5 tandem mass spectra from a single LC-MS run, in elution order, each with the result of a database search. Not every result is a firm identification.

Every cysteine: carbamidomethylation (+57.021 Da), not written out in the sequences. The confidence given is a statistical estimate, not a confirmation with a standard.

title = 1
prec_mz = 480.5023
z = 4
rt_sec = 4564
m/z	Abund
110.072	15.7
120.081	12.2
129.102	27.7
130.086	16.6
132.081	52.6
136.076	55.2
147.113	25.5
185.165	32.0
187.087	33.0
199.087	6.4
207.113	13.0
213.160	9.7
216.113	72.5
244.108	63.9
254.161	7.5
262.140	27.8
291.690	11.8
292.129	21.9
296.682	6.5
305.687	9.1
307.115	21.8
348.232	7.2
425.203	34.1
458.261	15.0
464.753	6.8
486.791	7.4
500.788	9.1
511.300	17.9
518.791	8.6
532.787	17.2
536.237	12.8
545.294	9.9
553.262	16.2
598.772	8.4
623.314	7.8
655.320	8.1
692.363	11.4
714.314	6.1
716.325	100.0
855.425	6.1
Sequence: RPEKVIGM[+15.9949]HYFSPVDK - 99%
Order taken from the database: R1-P2, E3-K4, G7-H9, P13-V14
Explained peaks: 147.113 = y1+, 262.140 = y2+, 458.261 = y4+, 545.294 = y5+, 692.363 = y6+, 855.425 = y7+, 598.772 = y10++, 655.320 = y11++, 254.161 = b2+, 511.300 = b4+, 305.687 = b5++, 532.787 = b9++, 129.102 = y1-H2O+, 130.086 = y1-NH3+, 623.314 = y11-CH4SO++, 296.682 = b5-H2O++, 110.072 = imm. H, 120.081 = imm. F, 136.076 = imm. Y

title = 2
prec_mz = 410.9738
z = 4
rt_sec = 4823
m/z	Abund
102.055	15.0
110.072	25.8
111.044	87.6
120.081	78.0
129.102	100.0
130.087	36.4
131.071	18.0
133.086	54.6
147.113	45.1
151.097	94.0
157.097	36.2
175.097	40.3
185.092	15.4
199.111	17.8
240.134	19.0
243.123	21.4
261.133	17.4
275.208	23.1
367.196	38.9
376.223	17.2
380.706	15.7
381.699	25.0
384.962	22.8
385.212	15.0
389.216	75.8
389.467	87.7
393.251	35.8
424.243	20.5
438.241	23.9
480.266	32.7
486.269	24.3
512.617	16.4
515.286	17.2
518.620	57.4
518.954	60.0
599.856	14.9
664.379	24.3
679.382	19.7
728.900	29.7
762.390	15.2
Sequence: SPEEIRHLFQEKK - 99%
Order taken from the database: I5-L8, F9-E11
Explained peaks: 147.113 = y1+, 275.208 = y2+, 679.382 = y5+, 599.856 = y9++, 664.379 = y10++, 728.900 = y11++, 486.269 = y11+++, 518.620 = y12+++, 389.216 = y12++++, 185.092 = b2+, 129.102 = y1-H2O+, 130.087 = y1-NH3+, 515.286 = y4-NH3+, 157.097 = a2+, 762.390 = internal-PEEIRH, 102.055 = imm. E, 110.072 = imm. H, 120.081 = imm. F, 389.467 = y12++++ isotope, 518.954 = y12+++ isotope

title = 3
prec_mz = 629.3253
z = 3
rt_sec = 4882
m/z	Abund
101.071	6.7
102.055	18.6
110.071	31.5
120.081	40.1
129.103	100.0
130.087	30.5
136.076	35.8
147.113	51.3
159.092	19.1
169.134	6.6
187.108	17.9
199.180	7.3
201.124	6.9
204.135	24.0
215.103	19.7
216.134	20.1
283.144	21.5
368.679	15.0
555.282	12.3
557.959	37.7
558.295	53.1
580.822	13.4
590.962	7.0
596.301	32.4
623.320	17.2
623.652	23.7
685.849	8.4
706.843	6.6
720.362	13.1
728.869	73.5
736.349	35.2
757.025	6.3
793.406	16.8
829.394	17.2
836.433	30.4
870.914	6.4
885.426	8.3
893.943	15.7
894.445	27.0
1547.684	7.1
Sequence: VDSKSLFHYRQYSAGK - 90%
Order taken from the database: S3-K4, S5-F7, H8-A14
Explained peaks: 147.113 = y1+, 204.135 = y2+, 555.282 = y9++, 728.869 = y12++, 836.433 = y14++, 557.959 = y14+++, 893.943 = y15++, 596.301 = y15+++, 215.103 = b2+, 129.103 = y1-H2O+, 130.087 = y1-NH3+, 720.362 = y12-NH3++, 885.426 = y15-NH3++, 187.108 = a2+, 623.320 = precursor-H2O+++, 623.652 = precursor-NH3+++, 201.124 = internal-SL, 216.134 = internal-SK, 101.071 = imm. Q, 110.071 = imm. H, 120.081 = imm. F, 136.076 = imm. Y, 558.295 = y14+++ isotope, 894.445 = y15++ isotope

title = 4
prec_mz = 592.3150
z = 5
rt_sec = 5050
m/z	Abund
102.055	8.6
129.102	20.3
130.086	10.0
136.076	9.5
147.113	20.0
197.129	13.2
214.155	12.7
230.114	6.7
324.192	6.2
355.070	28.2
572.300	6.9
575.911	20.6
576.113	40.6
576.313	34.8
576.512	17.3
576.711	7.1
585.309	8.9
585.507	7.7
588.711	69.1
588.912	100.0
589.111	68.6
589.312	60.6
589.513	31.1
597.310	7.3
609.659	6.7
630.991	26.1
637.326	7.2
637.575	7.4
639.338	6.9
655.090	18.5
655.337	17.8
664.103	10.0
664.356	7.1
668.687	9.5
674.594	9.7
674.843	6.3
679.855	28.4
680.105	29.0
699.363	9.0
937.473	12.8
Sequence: QLVAREQEITAVQARM[+15.9949]QASYREHVK - 60%
Explained peaks: 147.113 = y1+, 597.310 = y15+++, 630.991 = y16+++, 668.687 = y17+++, 129.102 = y1-H2O+, 130.086 = y1-NH3+, 324.192 = b3-NH3+, 937.473 = b8-NH3+, 576.313 = b10-NH3++, 214.155 = a2+, 588.711 = precursor-H2O^5, 588.912 = precursor-NH3^5, 102.055 = imm. E, 136.076 = imm. Y, 589.111 = precursor-NH3^5 isotope, 589.312 = precursor-NH3^5 2nd isotope, 589.513 = precursor-NH3^5 3rd isotope

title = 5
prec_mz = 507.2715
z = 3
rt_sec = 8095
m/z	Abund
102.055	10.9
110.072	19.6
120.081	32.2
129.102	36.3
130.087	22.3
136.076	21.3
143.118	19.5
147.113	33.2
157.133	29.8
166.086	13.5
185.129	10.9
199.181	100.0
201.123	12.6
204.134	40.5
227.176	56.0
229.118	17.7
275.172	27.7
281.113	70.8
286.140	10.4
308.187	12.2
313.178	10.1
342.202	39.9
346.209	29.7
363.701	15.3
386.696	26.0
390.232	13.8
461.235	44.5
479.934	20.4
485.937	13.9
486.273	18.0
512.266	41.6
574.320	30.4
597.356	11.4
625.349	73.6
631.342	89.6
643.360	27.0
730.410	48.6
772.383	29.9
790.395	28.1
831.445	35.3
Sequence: EMRILM[+15.9949]VGLDAAGK - 99%
Order taken from the database: E1-L5
Explained peaks: 147.113 = y1+, 204.134 = y2+, 275.172 = y3+, 346.209 = y4+, 461.235 = y5+, 574.320 = y6+, 631.342 = y7+, 730.410 = y8+, 643.360 = b5+, 790.395 = b6+, 129.102 = y1-H2O+, 130.087 = y1-NH3+, 512.266 = b4-H2O+, 625.349 = b5-H2O+, 313.178 = b5-H2O++, 772.383 = b6-H2O+, 386.696 = b6-H2O++, 102.055 = a1+, 485.937 = precursor-CH4SO+++, 199.181 = internal-IL-CO, 201.123 = internal-LD-CO, 227.176 = internal-IL, 229.118 = internal-LD, 286.140 = internal-GLD, 486.273 = precursor-CH4SO+++ isotope

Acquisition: The sample analysed here came from Homo sapiens. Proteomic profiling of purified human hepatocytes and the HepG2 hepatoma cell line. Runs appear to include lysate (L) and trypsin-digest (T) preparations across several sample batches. Sample conditions: method: Q Exactive, LC-MS/MS. The sample was digested using trypsin. The method of fragmentation was HCD.